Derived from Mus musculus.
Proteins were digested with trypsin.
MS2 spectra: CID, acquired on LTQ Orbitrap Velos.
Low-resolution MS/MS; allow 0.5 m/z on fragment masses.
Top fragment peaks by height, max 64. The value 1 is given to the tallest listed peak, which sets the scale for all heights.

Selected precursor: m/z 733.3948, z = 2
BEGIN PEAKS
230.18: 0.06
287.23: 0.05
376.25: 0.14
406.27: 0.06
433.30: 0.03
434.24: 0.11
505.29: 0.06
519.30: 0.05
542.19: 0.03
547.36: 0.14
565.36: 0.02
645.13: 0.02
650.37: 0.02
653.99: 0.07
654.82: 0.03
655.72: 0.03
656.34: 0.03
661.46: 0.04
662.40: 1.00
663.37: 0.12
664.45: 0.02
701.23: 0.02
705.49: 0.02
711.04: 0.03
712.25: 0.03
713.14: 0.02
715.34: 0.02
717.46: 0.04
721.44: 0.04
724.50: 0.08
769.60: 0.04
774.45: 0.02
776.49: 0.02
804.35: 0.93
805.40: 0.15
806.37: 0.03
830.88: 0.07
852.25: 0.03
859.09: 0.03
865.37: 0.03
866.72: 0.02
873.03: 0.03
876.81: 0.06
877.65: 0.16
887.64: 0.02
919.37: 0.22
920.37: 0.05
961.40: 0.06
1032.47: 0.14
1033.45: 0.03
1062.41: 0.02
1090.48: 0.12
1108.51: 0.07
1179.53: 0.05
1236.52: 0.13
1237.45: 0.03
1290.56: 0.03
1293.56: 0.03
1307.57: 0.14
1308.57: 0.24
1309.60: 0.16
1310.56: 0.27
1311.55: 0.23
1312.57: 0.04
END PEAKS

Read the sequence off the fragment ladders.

A precursor at m/z 733.3948 with charge 2+ means a neutral mass of 1464.775 Da.

y series read C-terminus first; origin at water plus a proton (19.018):
y1 376.25: +357.23 = K(+229.16)
y2 505.29: +129.04 = E
y4 804.35: +299.06 = a gap (could be A + C(+125.05), or L/I + W, in either order)
y5 919.37: +115.02 = D
y6 1032.47: +113.10 = L/I
y7 1179.53: +147.06 = F
Going from the last y ion to the whole peptide (MH+): 286.25 = G with the terminal +229.16

Reading from the N-terminal end, the b series starts at a proton (1.007):
b1 287.23: +286.22 = G with the terminal +229.16
b2 434.24: +147.01 = F
b3 547.36: +113.12 = L/I
b4 662.40: +115.04 = D
b6 961.40: +299.00 = a gap (could be A + C(+125.05), or L/I + W, in either order)
b7 1090.48: +129.08 = E
Whole peptide (MH+, less water) minus the last b ion: 357.29 = K(+229.16)

Result: [+229.1629]-GFLD<gap 299.00>EK[+229.1629], incomplete where a mass is shown. L = Leu or Ile.

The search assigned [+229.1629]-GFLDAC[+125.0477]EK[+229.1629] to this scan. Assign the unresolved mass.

AC[+125.0477] weighs 299.094, for the gap of 299.00.
Calculated mass 1464.769 Da; observed 1464.775 Da.

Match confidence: 99%
Matched peaks:
b1: 287.23
y1: 376.25
a2: 406.27
b2: 434.24
y2: 505.29
a3: 519.30
b3: 547.36
b4: 662.40
b4 M+1: 663.37
prec-H2O++: 724.50
y4: 804.35
y4 M+1: 805.40
y5: 919.37
y5 M+1: 920.37
b6: 961.40
y6: 1032.47
y6 M+1: 1033.45
b7: 1090.48
y7: 1179.53